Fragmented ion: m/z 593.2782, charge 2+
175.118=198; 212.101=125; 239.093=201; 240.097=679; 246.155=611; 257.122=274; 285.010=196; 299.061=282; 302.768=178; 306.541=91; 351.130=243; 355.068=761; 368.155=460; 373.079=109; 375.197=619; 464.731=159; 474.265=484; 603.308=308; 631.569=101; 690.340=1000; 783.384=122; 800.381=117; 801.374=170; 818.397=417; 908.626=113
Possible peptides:
1. [Gln->pyro-Glu]-QQQQSEVEAR | very high
Calculated mass: 1184.5422 Da
Error: -0.3 ppm
Cleavages seen: 8 of 9
From protein: Uncharacterized protein (CHLRE_14g631250v5, A0A2K3CYS5)
Observed mass: 1184.542 Da
Order taken from the database: Q1-Q2
Ion assignments: 175.118 [y1] | 212.101 [a2] | 240.097 [b2] | 246.155 [y2] | 257.122 [QQ internal] | 351.130 [b3-17] | 368.155 [b3] | 375.197 [y3] | 464.731 [y8-18^2] | 474.265 [y4] | 603.308 [y5] | 690.340 [y6] | 800.381 [y7-18] | 801.374 [y7-17] | 818.397 [y7]

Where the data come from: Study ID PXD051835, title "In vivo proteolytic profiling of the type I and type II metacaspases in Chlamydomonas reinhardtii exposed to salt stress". This sample is of Chlamydomonas reinhardtii origin. Experimental condition: material: cells; extract: N-terminal peptides enriched by strong cation exchange; mix: wild type (light label) and metacaspase mutant (heavy label). Proteins were cut into peptides with trypsin. The measurements used Q Exactive HF as the mass spectrometer and HCD for fragmentation.